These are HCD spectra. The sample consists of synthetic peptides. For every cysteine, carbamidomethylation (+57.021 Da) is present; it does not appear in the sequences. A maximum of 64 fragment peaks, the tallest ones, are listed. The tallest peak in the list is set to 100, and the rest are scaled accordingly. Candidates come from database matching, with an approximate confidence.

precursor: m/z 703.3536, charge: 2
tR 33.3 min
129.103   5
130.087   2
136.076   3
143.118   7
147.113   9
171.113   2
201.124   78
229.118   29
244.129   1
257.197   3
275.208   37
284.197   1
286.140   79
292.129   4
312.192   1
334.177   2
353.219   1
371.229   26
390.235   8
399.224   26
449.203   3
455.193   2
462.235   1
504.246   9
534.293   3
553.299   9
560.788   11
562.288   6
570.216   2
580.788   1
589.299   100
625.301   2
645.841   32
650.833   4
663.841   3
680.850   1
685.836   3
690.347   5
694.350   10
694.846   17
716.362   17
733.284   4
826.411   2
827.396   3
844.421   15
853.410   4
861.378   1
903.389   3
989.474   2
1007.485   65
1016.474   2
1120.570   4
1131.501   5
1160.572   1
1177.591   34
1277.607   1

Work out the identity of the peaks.
589.299 y9++ | 286.140 b3 | 201.124 a2 | 1007.485 y7 | 275.208 y2 | 1177.591 y9 | 645.841 y10++ | 229.118 b2 | 371.229 a4 | 399.224 b4 | 694.846 prec-NH3++ | 716.362 y5 | 844.421 y6 | 560.788 y8++ | 694.350 prec-H2O++ | 504.246 y7++ | 553.299 y4 | 147.113 y1 | 390.235 y3 | 143.118 int. IG-CO | 562.288 b5 | 129.103 y1-H2O | 1131.501 b9 | 690.347 b6 | 1120.570 y8 | 292.129 int. YQ | 853.410 b7 | 827.396 y6-NH3 | 136.076 imm(Y) | 534.293 a5 | 257.197 y2-H2O | 130.087 y1-NH3 | 1016.474 b8 | 989.474 y7-H2O | 570.216 int. QYYD | 171.113 int. IG | 826.411 y6-H2O | 455.193 int. YQY | 334.177 int. GIY | 580.788 y9-NH3++ | 244.129 int. DK | 462.235 int. GIYQ | 1160.572 y9-NH3 | 284.197 int. IGI

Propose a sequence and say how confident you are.
DIGIYQYYDKK
Estimated confidence: secure

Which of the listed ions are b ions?
b2, b3, b4, b5, b6, b7, b8 and b9.